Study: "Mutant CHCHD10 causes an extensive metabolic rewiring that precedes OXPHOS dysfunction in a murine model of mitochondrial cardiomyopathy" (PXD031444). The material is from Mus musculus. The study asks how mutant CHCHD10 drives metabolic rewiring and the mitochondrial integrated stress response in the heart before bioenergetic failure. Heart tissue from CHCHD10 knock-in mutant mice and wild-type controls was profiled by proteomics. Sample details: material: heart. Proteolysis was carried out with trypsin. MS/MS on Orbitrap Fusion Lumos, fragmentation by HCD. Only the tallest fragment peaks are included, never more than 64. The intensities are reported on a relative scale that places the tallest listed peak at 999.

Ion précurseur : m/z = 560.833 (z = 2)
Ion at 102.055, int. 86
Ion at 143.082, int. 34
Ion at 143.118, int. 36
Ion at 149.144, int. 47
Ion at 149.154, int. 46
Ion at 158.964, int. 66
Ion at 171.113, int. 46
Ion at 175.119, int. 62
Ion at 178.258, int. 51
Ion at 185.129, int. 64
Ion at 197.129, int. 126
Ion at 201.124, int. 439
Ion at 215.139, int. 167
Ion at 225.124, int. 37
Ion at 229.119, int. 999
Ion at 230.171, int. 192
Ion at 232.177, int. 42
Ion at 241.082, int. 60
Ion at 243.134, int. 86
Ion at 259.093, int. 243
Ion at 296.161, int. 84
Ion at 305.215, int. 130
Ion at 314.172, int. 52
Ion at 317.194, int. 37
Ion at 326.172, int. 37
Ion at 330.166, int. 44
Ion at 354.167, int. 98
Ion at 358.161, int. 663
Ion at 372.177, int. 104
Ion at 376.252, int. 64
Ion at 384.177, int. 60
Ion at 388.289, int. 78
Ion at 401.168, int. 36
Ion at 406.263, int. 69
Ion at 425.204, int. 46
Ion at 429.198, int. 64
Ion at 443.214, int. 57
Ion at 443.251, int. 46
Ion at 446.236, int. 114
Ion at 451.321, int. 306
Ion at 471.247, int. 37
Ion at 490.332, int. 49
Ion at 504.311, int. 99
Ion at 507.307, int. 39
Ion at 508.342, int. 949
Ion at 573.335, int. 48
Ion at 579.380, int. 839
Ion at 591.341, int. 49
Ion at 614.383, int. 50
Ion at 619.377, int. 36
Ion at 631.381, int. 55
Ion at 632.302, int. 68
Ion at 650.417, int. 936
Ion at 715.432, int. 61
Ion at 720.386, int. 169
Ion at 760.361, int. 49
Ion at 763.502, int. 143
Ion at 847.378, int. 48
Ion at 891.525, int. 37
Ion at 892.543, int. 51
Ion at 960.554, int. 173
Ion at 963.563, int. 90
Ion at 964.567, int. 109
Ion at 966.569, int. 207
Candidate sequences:
1. VEEIAAGK(tmtpro) (prob. 0.99)
Elemental formula: C43[13C]7H86N10[15N]2O16; Calculated monoisotopic mass: 1119.6460 Da; Bond coverage: 6 of 7; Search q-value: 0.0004; Protein's organism: Mus musculus; Order not fixed by the main ion series: V1-E2
Assignments:
Ion at 102.055, int. 86 = immonium E
Ion at 143.082, int. 34 = AA internal
Ion at 143.118, int. 36 = unknown
Ion at 149.144, int. 47 = unknown
Ion at 149.154, int. 46 = unknown
Ion at 158.964, int. 66 = unknown
Ion at 171.113, int. 46 = unknown
Ion at 175.119, int. 62 = unknown
Ion at 178.258, int. 51 = unknown
Ion at 185.129, int. 64 = IA internal
Ion at 197.129, int. 126 = unknown
Ion at 201.124, int. 439 = a2
Ion at 215.139, int. 167 = EI-CO internal
Ion at 225.124, int. 37 = EI-H2O internal
Ion at 229.119, int. 999 = b2
Ion at 230.171, int. 192 = unknown
Ion at 232.177, int. 42 = unknown
Ion at 241.082, int. 60 = EE-H2O internal
Ion at 243.134, int. 86 = EI internal
Ion at 259.093, int. 243 = EE internal
Ion at 296.161, int. 84 = EIA-H2O internal
Ion at 305.215, int. 130 = intact tag
Ion at 314.172, int. 52 = EIA internal
Ion at 317.194, int. 37 = unknown
Ion at 326.172, int. 37 = unknown
Ion at 330.166, int. 44 = a3
Ion at 354.167, int. 98 = EEI-H2O internal
Ion at 358.161, int. 663 = b3
Ion at 372.177, int. 104 = EEI internal
Ion at 376.252, int. 64 = unknown
Ion at 384.177, int. 60 = unknown
Ion at 388.289, int. 78 = unknown
Ion at 401.168, int. 36 = unknown
Ion at 406.263, int. 69 = unknown
Ion at 425.204, int. 46 = unknown
Ion at 429.198, int. 64 = unknown
Ion at 443.214, int. 57 = EEIA internal
Ion at 443.251, int. 46 = a4
Ion at 446.236, int. 114 = unknown
Ion at 451.321, int. 306 = y1
Ion at 471.247, int. 37 = b4
Ion at 490.332, int. 49 = y2-H2O
Ion at 504.311, int. 99 = unknown
Ion at 507.307, int. 39 = unknown
Ion at 508.342, int. 949 = y2
Ion at 573.335, int. 48 = unknown
Ion at 579.380, int. 839 = y3
Ion at 591.341, int. 49 = unknown
Ion at 614.383, int. 50 = unknown
Ion at 619.377, int. 36 = unknown
Ion at 631.381, int. 55 = unknown
Ion at 632.302, int. 68 = unknown
Ion at 650.417, int. 936 = y4
Ion at 715.432, int. 61 = unknown
Ion at 720.386, int. 169 = unknown
Ion at 760.361, int. 49 = unknown
Ion at 763.502, int. 143 = y5
Ion at 847.378, int. 48 = unknown
Ion at 891.525, int. 37 = unknown
Ion at 892.543, int. 51 = y6
Ion at 960.554, int. 173 = unknown
Ion at 963.563, int. 90 = unknown
Ion at 964.567, int. 109 = unknown
Ion at 966.569, int. 207 = unknown